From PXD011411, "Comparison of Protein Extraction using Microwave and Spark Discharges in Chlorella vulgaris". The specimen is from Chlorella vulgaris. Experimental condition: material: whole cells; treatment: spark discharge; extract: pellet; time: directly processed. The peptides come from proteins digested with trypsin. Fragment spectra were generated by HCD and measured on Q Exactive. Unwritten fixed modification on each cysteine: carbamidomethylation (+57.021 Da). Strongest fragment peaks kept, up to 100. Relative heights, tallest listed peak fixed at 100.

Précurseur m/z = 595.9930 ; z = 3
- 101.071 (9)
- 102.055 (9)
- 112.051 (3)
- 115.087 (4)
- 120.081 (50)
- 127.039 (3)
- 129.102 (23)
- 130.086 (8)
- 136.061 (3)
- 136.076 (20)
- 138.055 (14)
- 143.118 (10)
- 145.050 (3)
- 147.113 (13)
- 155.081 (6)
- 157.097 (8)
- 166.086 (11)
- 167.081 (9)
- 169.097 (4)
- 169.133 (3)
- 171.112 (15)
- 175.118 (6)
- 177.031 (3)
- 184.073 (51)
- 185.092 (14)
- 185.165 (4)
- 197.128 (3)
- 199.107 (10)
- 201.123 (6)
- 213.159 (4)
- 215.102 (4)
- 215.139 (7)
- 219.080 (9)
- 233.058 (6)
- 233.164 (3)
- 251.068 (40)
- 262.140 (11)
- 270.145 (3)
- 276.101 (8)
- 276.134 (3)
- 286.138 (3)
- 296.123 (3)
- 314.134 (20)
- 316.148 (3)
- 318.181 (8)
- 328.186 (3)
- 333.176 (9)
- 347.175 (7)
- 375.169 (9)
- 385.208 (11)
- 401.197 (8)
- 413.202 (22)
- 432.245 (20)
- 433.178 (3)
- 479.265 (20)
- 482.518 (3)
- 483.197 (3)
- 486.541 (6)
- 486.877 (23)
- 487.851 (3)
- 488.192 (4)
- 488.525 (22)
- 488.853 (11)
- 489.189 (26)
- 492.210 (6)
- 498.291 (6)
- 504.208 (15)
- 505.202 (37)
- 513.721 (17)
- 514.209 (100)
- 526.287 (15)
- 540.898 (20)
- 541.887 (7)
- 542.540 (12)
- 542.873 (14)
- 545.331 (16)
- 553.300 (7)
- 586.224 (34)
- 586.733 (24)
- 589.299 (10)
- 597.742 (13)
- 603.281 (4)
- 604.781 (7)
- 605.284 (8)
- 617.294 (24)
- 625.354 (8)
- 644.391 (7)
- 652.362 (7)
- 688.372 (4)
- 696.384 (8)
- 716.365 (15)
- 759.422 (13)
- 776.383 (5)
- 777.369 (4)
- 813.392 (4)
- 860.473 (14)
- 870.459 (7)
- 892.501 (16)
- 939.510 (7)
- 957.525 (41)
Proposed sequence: AM[Oxidation]GVEIVLPTDVIVADK - 99%
Modifications: oxidation on M2; Elemental formula: C79H136N18O26S; Theoretical neutral mass: 1784.9594 Da; Precursor error: -1.2 ppm; Matched intensity: 33%; Bonds covered: 15 of 16; From protein: Phosphoglycerate kinase (D9Q98_003661, A0A9D4TT17); Location: 324-340
Matched peaks: 102.055 immonium E, 129.102 y1-H2O, 130.086 y1-NH3, 147.113 y1, 155.081 b2-CH4SO, 219.080 b2, 262.140 y2, 276.101 b3, 286.138 GVE internal, 296.123 PTD-H2O internal, 314.134 PTD internal, 316.148 y3-NH3, 328.186 DVI internal, 333.176 y3, 347.175 a4, 375.169 b4, 413.202 PTDV internal, 432.245 y4, 479.265 y9++, 504.208 b5, 526.287 PTDVI internal, 545.331 y5, 553.300 b6-CH4SO, 589.299 a6, 617.294 b6, 625.354 PTDVIV internal, 644.391 y6, 652.362 b7-CH4SO, 688.372 a7, 716.365 b7, 759.422 y7, 860.473 y8, 939.510 y9-H2O, 957.525 y9